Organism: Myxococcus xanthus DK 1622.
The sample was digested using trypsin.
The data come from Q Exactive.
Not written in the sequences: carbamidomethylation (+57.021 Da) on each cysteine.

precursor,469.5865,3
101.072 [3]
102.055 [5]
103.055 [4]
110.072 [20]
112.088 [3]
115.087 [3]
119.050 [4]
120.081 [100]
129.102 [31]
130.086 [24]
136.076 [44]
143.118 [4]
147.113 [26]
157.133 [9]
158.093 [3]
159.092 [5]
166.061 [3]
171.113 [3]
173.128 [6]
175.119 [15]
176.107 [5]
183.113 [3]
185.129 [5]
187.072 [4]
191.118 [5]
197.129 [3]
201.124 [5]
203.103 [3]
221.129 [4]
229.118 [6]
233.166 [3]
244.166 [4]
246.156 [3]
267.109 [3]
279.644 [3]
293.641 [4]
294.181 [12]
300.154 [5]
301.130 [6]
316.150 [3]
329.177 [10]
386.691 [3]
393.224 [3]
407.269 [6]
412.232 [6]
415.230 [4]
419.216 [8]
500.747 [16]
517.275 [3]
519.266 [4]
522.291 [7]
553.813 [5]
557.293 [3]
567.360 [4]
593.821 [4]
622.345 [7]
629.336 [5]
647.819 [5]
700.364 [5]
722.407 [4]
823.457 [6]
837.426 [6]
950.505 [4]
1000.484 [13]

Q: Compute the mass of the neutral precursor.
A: Using (m/z − 1.00728) × 3, the mass is 1405.738 Da.

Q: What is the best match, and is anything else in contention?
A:
1. YHREVSLDLFK [0.99]

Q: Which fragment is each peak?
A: 147.113 [y1]; 294.181 [y2]; 407.269 [y3]; 522.291 [y4]; 722.407 [y6]; 553.813 [y9 2+]; 622.345 [y10 2+]; 415.230 [y10 3+]; 301.130 [b2]; 229.118 [b3 2+]; 293.641 [b4 2+]; 386.691 [b6 2+]; 1000.484 [b8]; 500.747 [b8 2+]; 557.293 [b9 2+]; 129.102 [y1-H2O]; 130.086 [y1-NH3]; 173.128 [internal SL-CO]; 183.113 [internal SL-H2O]; 201.124 [internal SL]; 316.150 [internal EVS]; 102.055 [immonium E]; 110.072 [immonium H]; 112.088 [immonium R-NH3]; 120.081 [immonium F]; 136.076 [immonium Y]